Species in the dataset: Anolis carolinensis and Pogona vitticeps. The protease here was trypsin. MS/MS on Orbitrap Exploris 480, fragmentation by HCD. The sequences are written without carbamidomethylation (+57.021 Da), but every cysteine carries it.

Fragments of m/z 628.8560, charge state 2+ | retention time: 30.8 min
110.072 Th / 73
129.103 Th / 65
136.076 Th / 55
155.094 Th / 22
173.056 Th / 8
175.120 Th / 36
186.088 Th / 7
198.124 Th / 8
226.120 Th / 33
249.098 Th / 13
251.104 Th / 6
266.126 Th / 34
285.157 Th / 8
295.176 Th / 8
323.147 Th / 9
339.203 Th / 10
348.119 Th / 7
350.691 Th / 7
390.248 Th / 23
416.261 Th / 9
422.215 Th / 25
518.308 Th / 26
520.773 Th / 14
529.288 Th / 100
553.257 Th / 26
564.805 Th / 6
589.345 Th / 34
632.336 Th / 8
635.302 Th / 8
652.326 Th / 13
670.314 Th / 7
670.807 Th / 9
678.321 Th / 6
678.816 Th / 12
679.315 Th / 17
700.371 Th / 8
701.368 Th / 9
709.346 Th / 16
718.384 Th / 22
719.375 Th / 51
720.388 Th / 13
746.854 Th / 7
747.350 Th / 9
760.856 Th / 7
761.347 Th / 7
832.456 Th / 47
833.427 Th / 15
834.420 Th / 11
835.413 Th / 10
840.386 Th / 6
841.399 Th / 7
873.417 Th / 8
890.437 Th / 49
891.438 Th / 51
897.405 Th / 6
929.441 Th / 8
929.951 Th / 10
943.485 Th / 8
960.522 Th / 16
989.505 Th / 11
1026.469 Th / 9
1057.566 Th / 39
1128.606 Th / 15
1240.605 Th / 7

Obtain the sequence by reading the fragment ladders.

Precursor (2+) at m/z 628.8560: neutral mass 1255.697 Da.

Reading from the C-terminal end, the y series starts at water plus a proton (19.018):
y1 175.120: +156.102 = R
y3 416.261: +241.141 = tentatively L/I + Q, order unknown
y5 632.336: +216.075 = tentatively D + T, or E + S, order unknown
y6 719.375: +87.039 = S
y7 832.456: +113.081 = L/I
y8 960.522: +128.066 = Q
y9 1057.566: +97.044 = P
y10 1128.606: +71.040 = A
From the last y ion to the whole peptide (MH+): 128.10 = K

Putting the steps together: KAPQLS[gap 216.075][gap 241.141]R. This is not a full sequence. Read L as L or I.

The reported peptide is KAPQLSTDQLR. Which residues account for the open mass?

216.075: TD, 216.075 by calculation
241.141: QL, 241.143 by calculation
Peptide mass: 1255.688 Da (calculated).

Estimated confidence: 0.99
Matched peaks:
175.120,y(1)
339.203,int. PQL
416.261,y(3)
520.773,y(9)-NH3++
529.288,y(9)++
564.805,y(10)++
632.336,y(5)
701.368,y(6)-H2O
719.375,y(6)
832.456,y(7)
943.485,y(8)-NH3
960.522,y(8)
1057.566,y(9)
1128.606,y(10)
Probably co-isolated: HQGVMVGMGQKDSYVGDEAQSKR (4+, m/z 627.55): b(2) 266.126, b(3) 323.147, y(3) 390.248, b(4) 422.215, y(4) 518.308, b(5) 553.257, y(5) 589.345, b(6) 652.326, b(7) 709.346, y(6) 718.384, b(8) 840.386, y(8) 890.437, b(9) 897.405, y(9) 989.505